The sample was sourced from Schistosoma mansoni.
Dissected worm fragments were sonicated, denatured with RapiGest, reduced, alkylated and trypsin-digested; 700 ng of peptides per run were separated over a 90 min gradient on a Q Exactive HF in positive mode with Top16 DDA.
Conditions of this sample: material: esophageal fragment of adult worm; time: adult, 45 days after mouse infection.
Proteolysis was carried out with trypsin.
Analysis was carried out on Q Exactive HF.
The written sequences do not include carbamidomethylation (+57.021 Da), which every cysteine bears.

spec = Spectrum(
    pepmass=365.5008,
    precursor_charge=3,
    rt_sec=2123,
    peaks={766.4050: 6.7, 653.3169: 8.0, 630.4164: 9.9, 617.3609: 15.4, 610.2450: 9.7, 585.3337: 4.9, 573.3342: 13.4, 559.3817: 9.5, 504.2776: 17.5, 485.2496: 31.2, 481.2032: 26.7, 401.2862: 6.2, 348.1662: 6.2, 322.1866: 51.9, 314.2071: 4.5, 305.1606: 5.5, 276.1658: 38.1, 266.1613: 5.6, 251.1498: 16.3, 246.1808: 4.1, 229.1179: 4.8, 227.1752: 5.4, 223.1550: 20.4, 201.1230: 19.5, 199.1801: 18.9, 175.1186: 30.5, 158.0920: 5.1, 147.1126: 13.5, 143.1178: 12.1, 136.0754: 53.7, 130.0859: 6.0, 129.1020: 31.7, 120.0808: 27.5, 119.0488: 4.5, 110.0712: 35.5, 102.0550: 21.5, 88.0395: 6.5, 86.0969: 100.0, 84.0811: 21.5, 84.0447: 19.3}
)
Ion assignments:
175.1186 → y1+ +R
322.1866 → y2+ +F
485.2496 → y3+ +Y
251.1498 → b2+ +HI
481.2032 → b4+ +DD
610.2450 → b5+ +E
158.0920 → y1-NH3+
305.1606 → y2-NH3+
348.1662 → b3-H2O+
223.1550 → a2+
201.1230 → internal ID-CO
229.1179 → internal ID
84.0447 → Imm-E-H2O
86.0969 → Imm-L/I
88.0395 → Imm-D
102.0550 → Imm-E
110.0712 → Imm-H
120.0808 → Imm-F
136.0754 → Imm-Y
Sequences that fit:
1) HIDDEYFR, very high
Molecular formula: C49H67N13O16; Mass error: -2.1 ppm; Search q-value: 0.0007; Precursor neutral mass: 1093.481 Da; Order not shown by the fragments: H1-I2